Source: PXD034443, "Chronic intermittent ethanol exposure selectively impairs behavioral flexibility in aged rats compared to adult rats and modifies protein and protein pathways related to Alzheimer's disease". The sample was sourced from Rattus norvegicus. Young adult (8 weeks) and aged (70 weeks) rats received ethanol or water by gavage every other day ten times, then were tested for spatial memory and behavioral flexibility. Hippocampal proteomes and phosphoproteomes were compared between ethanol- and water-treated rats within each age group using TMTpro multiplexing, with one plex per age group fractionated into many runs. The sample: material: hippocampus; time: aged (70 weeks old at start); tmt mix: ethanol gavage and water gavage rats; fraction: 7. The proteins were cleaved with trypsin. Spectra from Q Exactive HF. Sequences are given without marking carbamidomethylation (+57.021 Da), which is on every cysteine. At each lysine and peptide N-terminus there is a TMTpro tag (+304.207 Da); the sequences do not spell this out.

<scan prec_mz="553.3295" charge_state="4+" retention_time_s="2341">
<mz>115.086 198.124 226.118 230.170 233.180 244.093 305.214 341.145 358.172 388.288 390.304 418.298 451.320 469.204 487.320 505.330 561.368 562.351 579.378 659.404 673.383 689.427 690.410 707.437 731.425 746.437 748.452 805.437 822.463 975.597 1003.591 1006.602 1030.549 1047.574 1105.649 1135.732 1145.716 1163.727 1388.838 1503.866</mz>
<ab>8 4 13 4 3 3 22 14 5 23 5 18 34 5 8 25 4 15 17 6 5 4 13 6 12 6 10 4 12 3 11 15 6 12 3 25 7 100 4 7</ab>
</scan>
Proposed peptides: {"ISPEKPQDQQK": 0.99}
Mods: only the fixed ones; Chemical formula: C79[13C]21H167N19[15N]6O29; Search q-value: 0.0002; From protein: Protein piccolo (Pclo, Q9JKS6); Residues whose order the peaks leave open: P3-E4, P6-Q7
Peak annotations: y1 451.32 | y2 579.38 | y3 707.44 | y4 822.46 | y6 1047.57 | b1 418.30 | b2 505.33 | b4 731.43 | b5 1163.73 | b7 1388.84 | b8 1503.87 | y2-H2O 561.37 | y2-NH3 562.35 | y3-H2O 689.43 | y3-NH3 690.41 | y4-NH3 805.44 | y6-NH3 1030.55 | b2-H2O 487.32 | b5-H2O 1145.72 | a1 390.30 | a5 1135.73 | p(2+) 1105.65 | internal PQ-CO 198.12 | internal PQ 226.12 | internal QD 244.09 | internal PQD 341.15 | internal PQDQ 469.20 | internal PEK 659.40 | internal SPEK 746.44 | whole tag 305.21